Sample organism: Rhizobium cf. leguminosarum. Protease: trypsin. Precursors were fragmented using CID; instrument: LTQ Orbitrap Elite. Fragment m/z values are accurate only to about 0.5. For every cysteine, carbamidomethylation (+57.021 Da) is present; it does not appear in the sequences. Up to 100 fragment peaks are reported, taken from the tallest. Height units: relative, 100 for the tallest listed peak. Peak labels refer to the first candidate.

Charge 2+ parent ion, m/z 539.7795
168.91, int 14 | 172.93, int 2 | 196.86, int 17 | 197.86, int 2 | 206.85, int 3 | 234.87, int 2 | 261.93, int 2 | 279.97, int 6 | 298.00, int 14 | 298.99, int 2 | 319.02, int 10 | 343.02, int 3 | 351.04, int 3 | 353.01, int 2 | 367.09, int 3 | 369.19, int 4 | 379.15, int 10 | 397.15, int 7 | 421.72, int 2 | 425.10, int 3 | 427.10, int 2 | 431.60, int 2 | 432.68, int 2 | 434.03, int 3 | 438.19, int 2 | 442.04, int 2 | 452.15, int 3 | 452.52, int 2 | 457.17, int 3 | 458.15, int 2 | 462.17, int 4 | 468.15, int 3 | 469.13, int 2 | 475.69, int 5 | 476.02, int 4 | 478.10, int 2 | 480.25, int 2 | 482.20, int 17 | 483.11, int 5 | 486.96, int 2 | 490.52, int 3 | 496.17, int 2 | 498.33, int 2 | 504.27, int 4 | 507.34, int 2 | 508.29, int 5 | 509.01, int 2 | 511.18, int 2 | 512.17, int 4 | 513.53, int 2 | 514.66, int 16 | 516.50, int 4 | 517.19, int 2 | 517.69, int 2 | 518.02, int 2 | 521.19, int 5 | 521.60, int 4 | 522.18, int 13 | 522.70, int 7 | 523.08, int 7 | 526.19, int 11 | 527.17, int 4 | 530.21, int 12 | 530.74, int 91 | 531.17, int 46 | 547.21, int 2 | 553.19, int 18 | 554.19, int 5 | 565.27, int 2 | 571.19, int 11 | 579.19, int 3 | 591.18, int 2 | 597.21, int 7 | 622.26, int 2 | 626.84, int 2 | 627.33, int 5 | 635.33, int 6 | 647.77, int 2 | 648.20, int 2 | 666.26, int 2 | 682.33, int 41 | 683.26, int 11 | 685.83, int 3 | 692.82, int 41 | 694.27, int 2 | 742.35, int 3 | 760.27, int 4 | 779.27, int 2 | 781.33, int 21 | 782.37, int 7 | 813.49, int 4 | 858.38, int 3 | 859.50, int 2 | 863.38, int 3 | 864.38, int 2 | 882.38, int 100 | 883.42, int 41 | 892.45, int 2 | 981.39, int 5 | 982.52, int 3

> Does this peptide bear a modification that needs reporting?
None to report.

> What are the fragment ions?
319.02 y3 +GSR, 482.20 y4 +Y, 553.19 y5 +A, 682.33 y6 +E, 781.33 y7 +V, 882.38 y8 +T, 981.39 y9 +V, 196.86 b2 +PV, 298.00 b3 +T, 397.15 b4 +V, 526.19 b5 +E, 597.21 b6 +A, 760.27 b7 +Y, 379.15 b4-18, 579.19 b6-18, 742.35 b7-18, 168.91 a2, 369.19 a4, 530.74 prec-18^2, 483.11 y4 13C, 527.17 b5 13C, 554.19 y5 13C, 683.26 y6 13C, 782.37 y7 13C, 883.42 y8 13C, 982.52 y9 13C

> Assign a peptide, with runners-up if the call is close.
  PVTVEAYGSR	0.99

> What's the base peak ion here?
m/z 882.38: y8, the last 8 residues (TVEAYGSR), charge 1+.

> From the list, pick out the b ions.
b2, b3, b4, b5, b6 and b7.

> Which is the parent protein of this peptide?
Ribosome-recycling factor (frr, A0A179BE20, Rhizobium leguminosarum), residues 40 to 49.